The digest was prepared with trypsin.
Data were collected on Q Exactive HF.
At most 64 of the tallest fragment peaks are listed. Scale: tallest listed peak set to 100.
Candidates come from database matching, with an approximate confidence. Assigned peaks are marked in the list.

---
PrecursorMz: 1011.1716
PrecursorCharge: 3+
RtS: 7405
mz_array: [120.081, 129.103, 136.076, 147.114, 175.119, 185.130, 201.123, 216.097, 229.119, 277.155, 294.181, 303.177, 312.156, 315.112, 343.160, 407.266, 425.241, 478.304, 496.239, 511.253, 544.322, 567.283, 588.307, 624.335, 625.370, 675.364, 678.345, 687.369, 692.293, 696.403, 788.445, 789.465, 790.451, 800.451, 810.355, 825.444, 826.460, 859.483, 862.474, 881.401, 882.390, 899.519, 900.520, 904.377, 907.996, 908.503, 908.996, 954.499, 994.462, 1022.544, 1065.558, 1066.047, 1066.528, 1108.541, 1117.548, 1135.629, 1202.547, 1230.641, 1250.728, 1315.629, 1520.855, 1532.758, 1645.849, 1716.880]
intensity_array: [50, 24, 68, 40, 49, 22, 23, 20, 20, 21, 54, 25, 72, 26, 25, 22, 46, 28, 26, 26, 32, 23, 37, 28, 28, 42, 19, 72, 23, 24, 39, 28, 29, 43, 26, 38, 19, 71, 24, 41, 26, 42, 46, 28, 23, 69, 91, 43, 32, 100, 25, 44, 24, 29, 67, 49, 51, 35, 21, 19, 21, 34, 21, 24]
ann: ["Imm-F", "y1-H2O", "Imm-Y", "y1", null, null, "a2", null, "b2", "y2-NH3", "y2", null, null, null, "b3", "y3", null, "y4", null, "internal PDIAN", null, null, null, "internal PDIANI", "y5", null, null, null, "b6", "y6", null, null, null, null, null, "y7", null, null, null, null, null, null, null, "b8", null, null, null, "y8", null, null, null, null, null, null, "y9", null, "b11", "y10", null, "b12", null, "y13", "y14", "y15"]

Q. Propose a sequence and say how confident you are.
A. LDNYDAPDIANIAISSQLYEEAFAIFK
Assignment confidence: 99%

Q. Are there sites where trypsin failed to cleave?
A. It has none.

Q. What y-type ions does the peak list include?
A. y1, y2, y3, y4, y5, y6, y7, y8, y9, y10, y13, y14 and y15.

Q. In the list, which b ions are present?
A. b2, b3, b6, b8, b11 and b12.

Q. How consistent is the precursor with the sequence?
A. Compared with the calculated m/z (1011.1694), the error amounts to +2.2 ppm.